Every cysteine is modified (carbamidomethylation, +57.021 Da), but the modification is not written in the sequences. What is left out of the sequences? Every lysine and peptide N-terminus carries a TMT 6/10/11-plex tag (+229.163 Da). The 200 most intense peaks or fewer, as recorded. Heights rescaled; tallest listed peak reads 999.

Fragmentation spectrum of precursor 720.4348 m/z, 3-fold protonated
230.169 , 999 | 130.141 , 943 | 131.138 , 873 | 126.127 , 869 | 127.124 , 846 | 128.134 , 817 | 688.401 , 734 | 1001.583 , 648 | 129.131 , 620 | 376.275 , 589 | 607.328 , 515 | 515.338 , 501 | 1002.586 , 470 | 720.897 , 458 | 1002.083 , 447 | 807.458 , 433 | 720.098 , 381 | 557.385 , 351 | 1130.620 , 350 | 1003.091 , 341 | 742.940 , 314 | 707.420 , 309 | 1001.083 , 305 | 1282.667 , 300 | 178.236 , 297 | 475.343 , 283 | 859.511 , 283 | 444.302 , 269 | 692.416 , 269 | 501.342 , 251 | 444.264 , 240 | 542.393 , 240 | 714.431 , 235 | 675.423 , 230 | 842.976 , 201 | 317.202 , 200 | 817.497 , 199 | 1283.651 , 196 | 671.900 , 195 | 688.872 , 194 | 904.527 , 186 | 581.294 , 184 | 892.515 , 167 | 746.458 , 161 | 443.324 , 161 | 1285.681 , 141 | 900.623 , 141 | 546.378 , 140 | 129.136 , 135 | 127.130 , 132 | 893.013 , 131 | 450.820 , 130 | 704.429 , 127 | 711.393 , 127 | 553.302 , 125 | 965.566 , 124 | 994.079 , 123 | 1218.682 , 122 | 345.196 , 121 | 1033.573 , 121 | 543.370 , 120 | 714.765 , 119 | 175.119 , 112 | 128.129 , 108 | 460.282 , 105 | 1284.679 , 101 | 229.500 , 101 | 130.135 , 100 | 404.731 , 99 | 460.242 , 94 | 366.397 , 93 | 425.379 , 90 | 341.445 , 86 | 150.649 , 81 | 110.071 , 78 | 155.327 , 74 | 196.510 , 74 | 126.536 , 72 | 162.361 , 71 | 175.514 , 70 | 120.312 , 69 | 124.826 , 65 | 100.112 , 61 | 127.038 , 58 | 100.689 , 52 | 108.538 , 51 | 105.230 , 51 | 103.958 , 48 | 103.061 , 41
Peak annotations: 376.275 (y1 +K), 475.343 (y2 +V), 546.378 (y3 +A), 675.423 (y4 +E), 746.458 (y5 +A), 817.497 (y6 +A), 904.527 (y7 +S), 1033.573 (y8 +E), 1130.620 (y9 +P), 317.202 (b1 +S), 543.370 (b3 +II), 900.623 (b4 +K), 450.820 (b4 2+), 515.338 (b5 2+ +E), 671.900 (b8 2+ +PES), 707.420 (b9 2+ +A), 742.940 (b10 2+ +A), 807.458 (b11 2+ +E), 842.976 (b12 2+ +A), 892.515 (b13 2+ +V), 714.431 (parent-H2O 3+), 230.169 (intact tag), 126.127 (reporter), 127.124 (reporter), 127.130 (reporter), 128.129 (reporter), 128.134 (reporter), 129.131 (reporter), 129.136 (reporter), 130.135 (reporter), 130.141 (reporter), 131.138 (reporter), 714.765 (parent-H2O 3+ isotope), 893.013 (b13 2+ isotope)
ID: SIIKEPESAAEAVK (0.99)
Modifications: only the fixed ones | Elemental formula: C88[13C]12H170N19[15N]3O29 | Calculated monoisotopic mass: 2158.2818 Da | Precursor error: +0.4 ppm | Backbone bonds with an ion: 12 of 13 | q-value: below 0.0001

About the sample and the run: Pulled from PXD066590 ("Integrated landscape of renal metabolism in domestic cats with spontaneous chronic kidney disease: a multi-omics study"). Material from Felis catus was analysed. Recorded for this sample: material: kidney cortex. The digesting enzyme was trypsin. These spectra were measured on Orbitrap Fusion Lumos.